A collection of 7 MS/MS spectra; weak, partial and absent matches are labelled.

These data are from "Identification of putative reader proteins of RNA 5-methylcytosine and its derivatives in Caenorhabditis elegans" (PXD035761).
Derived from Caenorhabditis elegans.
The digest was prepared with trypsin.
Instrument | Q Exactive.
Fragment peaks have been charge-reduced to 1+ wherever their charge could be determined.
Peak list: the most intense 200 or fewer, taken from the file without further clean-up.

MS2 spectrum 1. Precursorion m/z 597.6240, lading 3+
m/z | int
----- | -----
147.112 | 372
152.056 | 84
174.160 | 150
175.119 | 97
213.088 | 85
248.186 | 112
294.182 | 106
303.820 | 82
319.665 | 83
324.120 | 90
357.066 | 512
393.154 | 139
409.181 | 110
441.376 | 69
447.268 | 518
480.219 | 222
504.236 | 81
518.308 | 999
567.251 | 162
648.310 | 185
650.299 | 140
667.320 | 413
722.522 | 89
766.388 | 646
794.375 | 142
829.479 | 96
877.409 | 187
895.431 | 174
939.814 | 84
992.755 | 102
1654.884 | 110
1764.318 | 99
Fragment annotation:
- 766.388: y6
- 667.320: y5
- 147.112: y1
- 480.219: b5
- 877.409: b9-H2O
- 648.310: b7-H2O
- 895.431: b9
- 567.251: b6
- 794.375: b8
- 650.299: y5-NH3
- 409.181: b4
- 294.182: y2
Sequence: GDVHASVQTEVQNMFK picked at isotope +1 - 99%

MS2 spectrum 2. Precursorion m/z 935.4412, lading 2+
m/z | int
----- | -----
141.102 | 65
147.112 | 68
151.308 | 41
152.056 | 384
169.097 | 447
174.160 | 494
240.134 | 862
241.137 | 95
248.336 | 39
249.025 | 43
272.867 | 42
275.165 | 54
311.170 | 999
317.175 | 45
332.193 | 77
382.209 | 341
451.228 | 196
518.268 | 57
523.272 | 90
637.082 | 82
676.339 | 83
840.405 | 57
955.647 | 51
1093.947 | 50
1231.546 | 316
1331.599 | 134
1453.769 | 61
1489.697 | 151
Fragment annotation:
- 311.170: b4
- 240.134: b3
- 169.097: b2
- 382.209: b5
- 1231.546: y10
- 451.228: b6-H2O
- 241.137: b3 isotope
- 676.339: y6
- 332.193: y3
- 147.112: y1
- 141.102: a2
- 518.268: y4
Sequence: (+26.02)-AAAAASAVNDYYGTWGQK - 90%

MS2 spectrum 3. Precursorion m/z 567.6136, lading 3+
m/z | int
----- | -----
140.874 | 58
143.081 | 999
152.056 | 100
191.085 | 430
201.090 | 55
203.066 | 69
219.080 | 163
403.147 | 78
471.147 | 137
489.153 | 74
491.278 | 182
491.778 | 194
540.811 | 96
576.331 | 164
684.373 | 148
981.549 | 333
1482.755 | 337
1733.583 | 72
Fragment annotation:
- 191.085: a2
- 1482.755: y13
- 981.549: y8
- 491.778: y8(2+) isotope
- 491.278: y8(2+)
- 576.331: y10(2+)
- 219.080: b2
- 684.373: y12(2+)
- 540.811: y9(2+)
- 403.147: internal DSEA
- 203.066: internal DS
Sequence: SMDSEAVAELH(+57.02)SVLR - 35%

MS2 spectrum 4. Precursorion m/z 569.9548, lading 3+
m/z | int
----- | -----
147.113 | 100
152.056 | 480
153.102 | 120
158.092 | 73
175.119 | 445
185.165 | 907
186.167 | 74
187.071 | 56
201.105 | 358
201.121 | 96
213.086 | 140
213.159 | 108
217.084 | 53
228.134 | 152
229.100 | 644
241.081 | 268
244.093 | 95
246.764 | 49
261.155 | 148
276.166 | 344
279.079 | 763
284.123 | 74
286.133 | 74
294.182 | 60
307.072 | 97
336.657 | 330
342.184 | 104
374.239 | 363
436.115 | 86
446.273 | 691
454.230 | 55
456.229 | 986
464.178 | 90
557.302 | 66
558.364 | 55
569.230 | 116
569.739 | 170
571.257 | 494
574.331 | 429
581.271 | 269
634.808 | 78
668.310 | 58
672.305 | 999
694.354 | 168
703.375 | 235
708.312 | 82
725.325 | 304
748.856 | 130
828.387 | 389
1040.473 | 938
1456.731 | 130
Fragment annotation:
- 672.305: y6
- 456.229: y4
- 1040.473: y10
- 185.165: a2
- 229.100: internal PM
- 175.119: y1
- 828.387: y8
- 201.105: internal PM-CO
- 336.657: y6(2+)
- 228.134: internal IN
- 213.086: internal PD
- 213.159: b2
- 342.184: internal PMI
- 201.121: internal VT
- 186.167: a2 isotope
- 286.133: y5(2+)
- 158.092: y1-NH3
- 668.310: internal PMINPD
- 217.084: internal TN(+0.98)
Sequence: IVPMINPDGVTN(+0.98)GSHR - 90%

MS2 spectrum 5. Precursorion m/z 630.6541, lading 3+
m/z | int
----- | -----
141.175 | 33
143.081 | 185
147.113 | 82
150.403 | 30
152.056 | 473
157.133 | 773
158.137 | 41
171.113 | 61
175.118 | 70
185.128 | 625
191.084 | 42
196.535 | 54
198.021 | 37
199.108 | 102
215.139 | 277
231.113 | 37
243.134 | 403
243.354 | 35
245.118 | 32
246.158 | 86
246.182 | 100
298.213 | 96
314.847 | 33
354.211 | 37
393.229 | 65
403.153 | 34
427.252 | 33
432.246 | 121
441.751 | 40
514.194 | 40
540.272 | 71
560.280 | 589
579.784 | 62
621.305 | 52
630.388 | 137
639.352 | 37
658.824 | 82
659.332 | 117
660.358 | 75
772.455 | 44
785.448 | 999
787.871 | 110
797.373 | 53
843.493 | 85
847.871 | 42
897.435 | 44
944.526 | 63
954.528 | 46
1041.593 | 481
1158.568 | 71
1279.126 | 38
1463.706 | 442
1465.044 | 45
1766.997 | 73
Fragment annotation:
- 785.448: y7
- 157.133: a2
- 185.128: b2
- 1463.706: y13
- 243.134: internal LE
- 215.139: internal LE-CO
- 432.246: y4
- 659.332: y12(2+) isotope
- 787.871: y14-H2O(2+)
- 246.182: y2
- 298.213: b3
- 147.113: y1
- 658.824: y12(2+)
- 1158.568: y10
- 393.229: y7(2+)
- 579.784: y10(2+)
- 621.305: y11-H2O(2+)
- 158.137: a2 isotope
- 354.211: internal PAK(+57.02)
- 427.252: b4
Sequence: ALLEFGTDEEPAK(+57.02)GEVK - 70%

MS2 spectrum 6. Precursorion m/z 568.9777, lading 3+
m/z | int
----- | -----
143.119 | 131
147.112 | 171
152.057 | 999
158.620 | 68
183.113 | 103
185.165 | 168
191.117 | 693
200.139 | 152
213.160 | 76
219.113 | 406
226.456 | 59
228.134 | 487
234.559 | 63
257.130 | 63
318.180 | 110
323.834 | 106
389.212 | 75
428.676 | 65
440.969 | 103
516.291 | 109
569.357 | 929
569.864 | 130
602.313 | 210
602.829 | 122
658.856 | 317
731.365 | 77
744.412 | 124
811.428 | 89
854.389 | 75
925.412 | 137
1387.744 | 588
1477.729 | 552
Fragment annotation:
- 191.117: a2
- 1387.744: y14
- 228.134: internal GLG
- 219.113: b2
- 658.856: y13(2+)
- 602.313: y12(2+)
- 147.112: y1
- 318.180: b3
- 516.291: y10(2+)
- 389.212: b4
Sequence: AFVAIGDHAGH(+57.02)VGLGVK - 20%; alternatively AFVAIGDH(+57.02)AGHVGLGVK - 15%
The doubt is over which residue is modified.

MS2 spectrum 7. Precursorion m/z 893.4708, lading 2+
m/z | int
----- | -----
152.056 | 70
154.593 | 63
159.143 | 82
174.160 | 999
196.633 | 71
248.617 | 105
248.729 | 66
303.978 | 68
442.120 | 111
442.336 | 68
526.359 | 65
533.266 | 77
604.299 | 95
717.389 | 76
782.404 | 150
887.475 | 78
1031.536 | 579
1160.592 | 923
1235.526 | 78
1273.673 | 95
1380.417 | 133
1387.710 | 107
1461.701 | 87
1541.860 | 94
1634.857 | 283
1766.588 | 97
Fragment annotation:
- 1160.592: y12
- 1031.536: y11
- 1387.710: y14
- 1273.673: y13
- 604.299: y6
- 887.475: y9
- 533.266: y5
- 717.389: y7
Sequence: IGVENLQ(+0.98)GSGLIAGETAR - 90%